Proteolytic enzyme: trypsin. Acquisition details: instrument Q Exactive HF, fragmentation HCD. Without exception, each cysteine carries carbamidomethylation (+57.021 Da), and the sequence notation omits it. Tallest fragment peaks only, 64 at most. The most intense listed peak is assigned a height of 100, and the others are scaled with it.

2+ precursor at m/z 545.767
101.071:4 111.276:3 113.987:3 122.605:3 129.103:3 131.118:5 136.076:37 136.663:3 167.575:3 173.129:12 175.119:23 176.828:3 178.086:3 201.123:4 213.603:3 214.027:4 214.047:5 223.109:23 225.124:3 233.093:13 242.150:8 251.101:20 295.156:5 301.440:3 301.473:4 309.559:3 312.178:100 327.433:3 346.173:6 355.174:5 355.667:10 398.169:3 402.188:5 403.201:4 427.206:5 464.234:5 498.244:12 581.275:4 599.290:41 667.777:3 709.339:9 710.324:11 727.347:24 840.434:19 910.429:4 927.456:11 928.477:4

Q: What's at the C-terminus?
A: R = arginine.

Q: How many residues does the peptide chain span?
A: 9 residues in total.

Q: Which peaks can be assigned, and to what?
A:
y(1): 175.119
y(2): 312.178
y(3): 427.206
y(4): 498.244
y(5): 599.290
y(6): 727.347
y(7): 840.434
y(8): 927.456
y(8)(2+): 464.234
b(2): 251.101
y(2)-NH3: 295.156
y(5)-H2O: 581.275
y(6)-H2O: 709.339
y(6)-NH3: 710.324
y(6)-H2O(2+): 355.174
y(6)-NH3(2+): 355.667
y(8)-NH3: 910.429
b(2)-H2O: 233.093
b(3)-H2O: 346.173
a(2): 223.109
int SL-CO: 173.129
int SL: 201.123
int LQ: 242.150
immonium Q: 101.071
immonium Y: 136.076

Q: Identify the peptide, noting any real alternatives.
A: YSLQTADHR
Confidence: near certain
Could also be: n/a